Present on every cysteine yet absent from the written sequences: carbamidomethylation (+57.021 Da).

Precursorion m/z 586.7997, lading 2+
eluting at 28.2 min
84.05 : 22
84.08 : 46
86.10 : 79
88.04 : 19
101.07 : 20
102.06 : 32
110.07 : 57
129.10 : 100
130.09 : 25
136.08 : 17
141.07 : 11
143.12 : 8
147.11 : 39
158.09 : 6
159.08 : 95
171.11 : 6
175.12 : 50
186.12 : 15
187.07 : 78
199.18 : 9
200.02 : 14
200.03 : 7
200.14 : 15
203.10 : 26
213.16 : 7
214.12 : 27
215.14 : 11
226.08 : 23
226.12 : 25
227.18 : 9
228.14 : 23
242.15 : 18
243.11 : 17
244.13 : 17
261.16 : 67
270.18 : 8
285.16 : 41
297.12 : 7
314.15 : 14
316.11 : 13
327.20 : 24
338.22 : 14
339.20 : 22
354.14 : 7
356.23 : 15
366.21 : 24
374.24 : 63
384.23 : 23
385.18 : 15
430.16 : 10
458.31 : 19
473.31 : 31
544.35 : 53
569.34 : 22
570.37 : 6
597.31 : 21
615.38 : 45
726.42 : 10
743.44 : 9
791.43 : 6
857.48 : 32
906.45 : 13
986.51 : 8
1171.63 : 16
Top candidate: DAENQAAVLNK
Reliability: 99%
PTMs: none
Formula: C48H81N15O19
Calculated monoisotopic mass: 1171.5833 Da
Mass error: +1.3 ppm
Bond coverage: 9 of 10
From protein: ParB/RepB/Spo0J family partition protein (parB, A0A0B7GWC7)
Position in protein: 222-232
Neutral mass: 1171.585 Da
Residues the ladder does not order: D1-A2
Fragment assignments:
E-18 immonium	84.05
K-17 immonium	84.08
L/I immonium	86.10
a1	88.04
Q immonium	101.07
E immonium	102.06
y1-18	129.10
y1-17	130.09
int(AV-28)	143.12
y1	147.11
a2	159.08
int(AV)	171.11
b2	187.07
int(LN-28)	200.14
int(VL)	213.16
int(LN)	228.14
int(AAV)	242.15
int(NQ)	243.11
y2-17	244.13
y2	261.16
int(NQA)	314.15
b3	316.11
int(VLN)	327.20
y3-18	356.23
y3	374.24
int(NQAA)	385.18
b4	430.16
y4	473.31
y5	544.35
y6	615.38
y7-17	726.42
y7	743.44
y8	857.48

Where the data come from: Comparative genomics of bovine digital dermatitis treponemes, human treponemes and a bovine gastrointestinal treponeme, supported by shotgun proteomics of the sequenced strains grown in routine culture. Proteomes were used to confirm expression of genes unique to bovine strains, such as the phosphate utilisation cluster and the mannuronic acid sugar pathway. Experimental condition: organism: Treponema phagedenis; material: cell pellet. Protease for the digest: trypsin. MS used: Q Exactive.